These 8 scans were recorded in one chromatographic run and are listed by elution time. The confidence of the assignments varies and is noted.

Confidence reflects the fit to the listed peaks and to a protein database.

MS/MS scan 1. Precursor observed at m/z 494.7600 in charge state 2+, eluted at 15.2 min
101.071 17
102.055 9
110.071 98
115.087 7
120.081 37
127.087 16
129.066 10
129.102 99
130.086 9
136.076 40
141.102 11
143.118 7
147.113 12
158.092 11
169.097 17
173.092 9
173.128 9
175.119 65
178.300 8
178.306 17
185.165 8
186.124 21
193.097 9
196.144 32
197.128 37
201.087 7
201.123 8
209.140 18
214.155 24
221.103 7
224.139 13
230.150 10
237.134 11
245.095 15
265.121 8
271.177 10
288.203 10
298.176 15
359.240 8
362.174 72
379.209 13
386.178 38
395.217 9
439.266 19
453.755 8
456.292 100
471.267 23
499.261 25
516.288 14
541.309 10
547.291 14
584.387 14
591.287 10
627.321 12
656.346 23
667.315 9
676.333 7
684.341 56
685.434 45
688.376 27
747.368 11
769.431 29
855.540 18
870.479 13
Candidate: QLAEGKPM[Oxidation]V
Confidence in the match: 85%
Other possibilities: anything else, probability 15%
Precursor mass error: -0.5 ppm; Intensity explained: 14%; Taxon: Scylla paramamosain; Specificity: one end was not made by the enzyme; Order not fixed by the main ion series: Q1-L2, G5-K6, M8-V9
Assigned peaks:
m/z 265.121: y2
m/z 362.174: y3
m/z 547.291: y5
m/z 676.333: y6
m/z 747.368: y7
m/z 201.123: y2-CH4SO
m/z 298.176: y3-CH4SO
m/z 224.139: b2-H2O
m/z 101.071: a1
m/z 214.155: a2
m/z 102.055: immonium E

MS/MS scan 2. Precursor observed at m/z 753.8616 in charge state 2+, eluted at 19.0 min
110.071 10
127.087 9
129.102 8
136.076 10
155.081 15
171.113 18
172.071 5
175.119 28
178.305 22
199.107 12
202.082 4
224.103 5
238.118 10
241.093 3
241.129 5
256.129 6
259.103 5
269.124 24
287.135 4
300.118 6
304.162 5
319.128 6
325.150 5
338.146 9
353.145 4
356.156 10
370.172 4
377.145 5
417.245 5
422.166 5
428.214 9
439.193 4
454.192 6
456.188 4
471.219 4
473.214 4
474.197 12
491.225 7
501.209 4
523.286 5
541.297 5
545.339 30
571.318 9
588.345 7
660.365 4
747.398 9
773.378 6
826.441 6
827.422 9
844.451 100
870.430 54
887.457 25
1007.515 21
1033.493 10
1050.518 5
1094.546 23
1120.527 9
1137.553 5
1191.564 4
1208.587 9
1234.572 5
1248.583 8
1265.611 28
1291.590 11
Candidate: unknown

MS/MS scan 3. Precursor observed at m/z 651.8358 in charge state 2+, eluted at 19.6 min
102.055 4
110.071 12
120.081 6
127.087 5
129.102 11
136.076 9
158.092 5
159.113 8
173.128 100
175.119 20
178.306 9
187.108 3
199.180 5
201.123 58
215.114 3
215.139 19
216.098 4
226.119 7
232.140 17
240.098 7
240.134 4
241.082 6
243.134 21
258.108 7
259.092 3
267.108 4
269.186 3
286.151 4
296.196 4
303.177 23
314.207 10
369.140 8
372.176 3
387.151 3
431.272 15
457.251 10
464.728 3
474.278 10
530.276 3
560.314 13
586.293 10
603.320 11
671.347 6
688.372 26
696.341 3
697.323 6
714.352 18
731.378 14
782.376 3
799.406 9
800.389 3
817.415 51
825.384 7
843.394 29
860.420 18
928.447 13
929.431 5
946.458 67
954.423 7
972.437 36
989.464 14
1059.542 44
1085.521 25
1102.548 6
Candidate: [Carbamyl]-SLLEEQEKAGR
Confidence in the match: 85%
Other possibilities: anything else, probability 15%
Precursor mass error: -0.4 ppm; Intensity explained: 40%; Taxon: Scylla paramamosain; Order not fixed by the main ion series: S1-L2
Assigned peaks:
m/z 175.119: y1
m/z 232.140: y2
m/z 303.177: y3
m/z 431.272: y4
m/z 560.314: y5
m/z 688.372: y6
m/z 817.415: y7
m/z 946.458: y8
m/z 1059.542: y9
m/z 530.276: y9++
m/z 158.092: y1-NH3
m/z 215.114: y2-NH3
m/z 286.151: y3-NH3
m/z 671.347: y6-NH3
m/z 799.406: y7-H2O
m/z 800.389: y7-NH3
m/z 928.447: y8-H2O
m/z 929.431: y8-NH3
m/z 464.728: y8-H2O++
m/z 226.119: b2-H2O
m/z 369.140: int EEQ-H2O
m/z 372.176: int LEE
m/z 387.151: int EEQ
m/z 102.055: immonium E

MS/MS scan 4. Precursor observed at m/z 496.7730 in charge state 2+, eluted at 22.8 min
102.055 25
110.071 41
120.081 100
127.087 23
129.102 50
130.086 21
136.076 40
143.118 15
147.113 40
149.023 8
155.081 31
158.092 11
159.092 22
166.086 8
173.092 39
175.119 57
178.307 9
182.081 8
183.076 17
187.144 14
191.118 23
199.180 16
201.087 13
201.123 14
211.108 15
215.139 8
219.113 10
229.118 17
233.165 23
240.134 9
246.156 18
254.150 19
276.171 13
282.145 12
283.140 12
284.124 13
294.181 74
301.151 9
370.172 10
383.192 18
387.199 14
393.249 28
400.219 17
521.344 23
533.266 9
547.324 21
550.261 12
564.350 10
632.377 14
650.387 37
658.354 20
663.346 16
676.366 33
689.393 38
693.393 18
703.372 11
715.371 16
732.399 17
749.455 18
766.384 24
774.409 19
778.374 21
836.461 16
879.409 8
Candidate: EAVEK[Carbamyl]VFK
Confidence in the match: 90%
Precursor mass error: -2.4 ppm; Intensity explained: 38%; Taxon: Scylla paramamosain; Order not fixed by the main ion series: E1-A2
Assigned peaks:
m/z 147.113: y1
m/z 294.181: y2
m/z 393.249: y3
m/z 564.350: y4
m/z 693.393: y5
m/z 201.087: b2
m/z 129.102: y1-H2O
m/z 130.086: y1-NH3
m/z 276.171: y2-H2O
m/z 547.324: y4-NH3
m/z 676.366: y5-NH3
m/z 183.076: b2-H2O
m/z 282.145: b3-H2O
m/z 102.055: a1
m/z 173.092: a2
m/z 400.219: int VEK[Carbamyl]
m/z 120.081: immonium F

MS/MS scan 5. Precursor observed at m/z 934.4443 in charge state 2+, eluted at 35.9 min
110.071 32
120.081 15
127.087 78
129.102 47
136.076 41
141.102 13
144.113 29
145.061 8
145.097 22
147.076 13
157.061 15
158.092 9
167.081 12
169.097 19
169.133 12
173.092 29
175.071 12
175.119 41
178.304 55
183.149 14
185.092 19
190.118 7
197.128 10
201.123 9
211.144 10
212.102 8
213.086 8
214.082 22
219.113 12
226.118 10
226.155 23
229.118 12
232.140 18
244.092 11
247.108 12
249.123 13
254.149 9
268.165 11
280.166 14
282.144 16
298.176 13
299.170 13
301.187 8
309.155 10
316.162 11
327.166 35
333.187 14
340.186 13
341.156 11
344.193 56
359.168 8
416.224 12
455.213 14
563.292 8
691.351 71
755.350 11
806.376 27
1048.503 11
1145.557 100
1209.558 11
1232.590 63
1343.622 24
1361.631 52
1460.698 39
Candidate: TAK[Carbamyl]VESPLEDQFM[Oxidation]TGR
Confidence in the match: 40%
Other possibilities: anything else, probability 60%
Assigned peaks:
m/z 175.119: y1
m/z 232.140: y2
m/z 333.187: y3
m/z 755.350: y6
m/z 1209.558: y10
m/z 173.092: b2
m/z 344.193: b3
m/z 158.092: y1-NH3
m/z 316.162: y3-NH3
m/z 416.224: y4-CH4SO
m/z 563.292: y5-CH4SO
m/z 691.351: y6-CH4SO
m/z 806.376: y7-CH4SO
m/z 1048.503: y9-CH4SO
m/z 1145.557: y10-CH4SO
m/z 1232.590: y11-CH4SO
m/z 1361.631: y12-CH4SO
m/z 1460.698: y13-CH4SO
m/z 327.166: b3-NH3
m/z 145.097: a2
m/z 120.081: immonium F

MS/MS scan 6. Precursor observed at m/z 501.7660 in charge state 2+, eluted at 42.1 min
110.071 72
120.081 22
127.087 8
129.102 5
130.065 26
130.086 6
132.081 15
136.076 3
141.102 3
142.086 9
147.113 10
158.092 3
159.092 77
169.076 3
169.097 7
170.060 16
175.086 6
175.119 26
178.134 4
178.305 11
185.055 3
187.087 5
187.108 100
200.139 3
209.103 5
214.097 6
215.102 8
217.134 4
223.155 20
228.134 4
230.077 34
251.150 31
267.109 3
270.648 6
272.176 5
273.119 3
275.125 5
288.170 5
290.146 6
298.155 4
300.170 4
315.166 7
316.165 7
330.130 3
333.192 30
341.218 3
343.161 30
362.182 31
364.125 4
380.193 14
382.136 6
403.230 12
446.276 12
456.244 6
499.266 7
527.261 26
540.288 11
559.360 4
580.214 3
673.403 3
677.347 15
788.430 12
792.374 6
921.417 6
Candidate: DVN[Deamidated]NILWK
Confidence in the match: 90%
Precursor mass error: -0.7 ppm; Intensity explained: 37%; Order not fixed by the main ion series: D1-V2
Assigned peaks:
m/z 147.113: y1
m/z 333.192: y2
m/z 446.276: y3
m/z 559.360: y4
m/z 673.403: y5
m/z 788.430: y6
m/z 215.102: b2
m/z 330.130: b3
m/z 129.102: y1-H2O
m/z 130.086: y1-NH3
m/z 316.165: y2-NH3
m/z 187.108: a2
m/z 341.218: int NIL
m/z 343.161: int N[Deamidated]NI
m/z 456.244: int N[Deamidated]NIL
m/z 159.092: immonium W

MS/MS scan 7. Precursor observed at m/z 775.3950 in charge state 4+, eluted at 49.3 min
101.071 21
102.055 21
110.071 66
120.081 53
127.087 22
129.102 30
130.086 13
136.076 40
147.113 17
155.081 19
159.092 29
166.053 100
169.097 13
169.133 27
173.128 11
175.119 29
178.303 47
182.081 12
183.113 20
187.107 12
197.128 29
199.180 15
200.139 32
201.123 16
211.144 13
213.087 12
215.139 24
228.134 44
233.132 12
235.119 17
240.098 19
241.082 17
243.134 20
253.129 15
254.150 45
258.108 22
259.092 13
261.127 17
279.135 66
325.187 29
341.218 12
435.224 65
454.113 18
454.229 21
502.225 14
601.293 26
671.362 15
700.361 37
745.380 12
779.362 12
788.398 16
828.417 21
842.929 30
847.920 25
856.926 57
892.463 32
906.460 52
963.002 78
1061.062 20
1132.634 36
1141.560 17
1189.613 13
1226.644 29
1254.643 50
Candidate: TRDEVVQQGQLPHSHVLPVQELEEALM[Oxidation]
Confidence in the match: 99%
Precursor mass error: +0.2 ppm; Intensity explained: 47%; Taxon: Scylla paramamosain; Specificity: one end was not made by the enzyme; Order not fixed by the main ion series: T1-E4, Q8-Q10, P12-S14, P18-V19, Q20-E21, L22-A25
Assigned peaks:
m/z 166.053: y1
m/z 279.135: y2
m/z 502.225: b4
m/z 601.293: b5
m/z 700.361: b6
m/z 828.417: b7
m/z 1141.560: b10
m/z 1254.643: b11
m/z 788.398: b14++
m/z 856.926: b15++
m/z 906.460: b16++
m/z 963.002: b17++
m/z 1061.062: b19++
m/z 1189.613: b21++
m/z 215.139: y2-CH4SO
m/z 261.127: y2-H2O
m/z 847.920: b15-H2O++
m/z 1226.644: a11
m/z 325.187: int PVQ
m/z 454.229: int PVQE
m/z 671.362: int PHSHVL
m/z 101.071: immonium Q
m/z 102.055: immonium E
m/z 110.071: immonium H

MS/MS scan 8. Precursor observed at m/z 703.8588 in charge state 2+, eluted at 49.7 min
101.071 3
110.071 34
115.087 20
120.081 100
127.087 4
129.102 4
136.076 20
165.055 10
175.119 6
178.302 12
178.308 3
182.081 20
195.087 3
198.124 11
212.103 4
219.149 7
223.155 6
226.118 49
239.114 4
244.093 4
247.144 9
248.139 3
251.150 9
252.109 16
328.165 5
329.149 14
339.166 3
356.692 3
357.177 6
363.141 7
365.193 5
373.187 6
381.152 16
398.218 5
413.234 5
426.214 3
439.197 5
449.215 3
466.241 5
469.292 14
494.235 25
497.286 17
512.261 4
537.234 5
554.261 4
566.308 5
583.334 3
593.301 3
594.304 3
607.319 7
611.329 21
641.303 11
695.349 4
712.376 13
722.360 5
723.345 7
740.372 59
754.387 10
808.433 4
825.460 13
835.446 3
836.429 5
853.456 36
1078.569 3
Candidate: VFLHNELPQFY
Confidence in the match: 99%
Precursor mass error: +0.0 ppm; Intensity explained: 81%; Taxon: Scylla paramamosain; Specificity: one end was not made by the enzyme; Order not fixed by the main ion series: V1-F2, L3-H4, P8-Q9
Assigned peaks:
m/z 182.081: y1
m/z 329.149: y2
m/z 554.261: y4
m/z 247.144: b2
m/z 497.286: b4
m/z 611.329: b5
m/z 740.372: b6
m/z 853.456: b7
m/z 1078.569: b9
m/z 439.197: y3-H2O
m/z 537.234: y4-NH3
m/z 594.304: b5-NH3
m/z 722.360: b6-H2O
m/z 723.345: b6-NH3
m/z 835.446: b7-H2O
m/z 836.429: b7-NH3
m/z 219.149: a2
m/z 469.292: a4
m/z 583.334: a5
m/z 712.376: a6
m/z 825.460: a7
m/z 695.349: parent-NH3++
m/z 198.124: int PQ-CO
m/z 223.155: int LH-CO
m/z 226.118: int PQ
m/z 244.093: int NE
m/z 251.150: int LH
m/z 252.109: int HN
m/z 339.166: int NEL-H2O
m/z 357.177: int NEL
m/z 363.141: int HNE-H2O
m/z 365.193: int LHN
m/z 373.187: int PQF
m/z 381.152: int HNE
m/z 398.218: int FLH
m/z 494.235: int LHNE
m/z 512.261: int FLHN
m/z 101.071: immonium Q
m/z 110.071: immonium H
m/z 120.081: immonium F
m/z 136.076: immonium Y

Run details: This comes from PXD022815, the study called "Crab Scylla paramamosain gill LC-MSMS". In terms of species, the sample is from Scylla paramamosain. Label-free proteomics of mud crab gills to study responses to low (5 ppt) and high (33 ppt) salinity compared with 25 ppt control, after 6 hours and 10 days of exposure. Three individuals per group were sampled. Gill proteins extracted with 8 M urea and sonication, cleaned up, separated by SDS-PAGE in five fractions, in-gel trypsin digestion, fractions pooled; C18 nanoLC with 194 min gradient on Orbitrap Fusion Lumos, DDA HCD; MaxQuant LFQ. Proteolytic enzyme: trypsin. Spectra were acquired by HCD fragmentation; the instrument was Orbitrap Fusion Lumos.